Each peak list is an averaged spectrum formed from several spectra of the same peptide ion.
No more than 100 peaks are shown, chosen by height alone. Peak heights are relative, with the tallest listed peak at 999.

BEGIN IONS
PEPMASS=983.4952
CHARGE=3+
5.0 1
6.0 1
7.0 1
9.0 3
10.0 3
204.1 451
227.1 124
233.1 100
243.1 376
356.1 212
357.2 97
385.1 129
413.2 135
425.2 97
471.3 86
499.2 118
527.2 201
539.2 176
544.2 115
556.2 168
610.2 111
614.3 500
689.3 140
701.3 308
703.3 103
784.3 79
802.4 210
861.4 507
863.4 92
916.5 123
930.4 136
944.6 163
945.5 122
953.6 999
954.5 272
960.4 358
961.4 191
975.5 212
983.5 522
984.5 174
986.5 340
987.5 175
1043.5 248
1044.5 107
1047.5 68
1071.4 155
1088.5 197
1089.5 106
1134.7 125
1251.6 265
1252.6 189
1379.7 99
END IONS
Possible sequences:
1) LELAEVFLQPGSGEVQYQVC[Carbamidomethyl]SPEALGK, probability 99%
Residues whose order the peaks leave open: L1-E2, A4-E5, V6-F7, L8-Q9, P10-V15, P22-L25, G26-K27
Peaks accounted for:
y18 2+ 953.6
y8 861.4
y6 614.3
y2 204.1
b2 243.1
y9 960.4
y7 701.3
y11 1251.6
b9 1043.5
b3 356.1
b7 802.4
y10 1088.5
y9 isotope 961.4
y11 isotope 1252.6
b5 556.2
y18-H2O 2+ 944.6
y10-NH3 1071.4
y5-H2O 499.2
y10 isotope 1089.5
y12 1379.7
b7-H2O 784.3

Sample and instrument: Organism(s): Zea mays. Fragmentation was done with HCD. Fragment masses are of low resolution, good to about 0.5 m/z.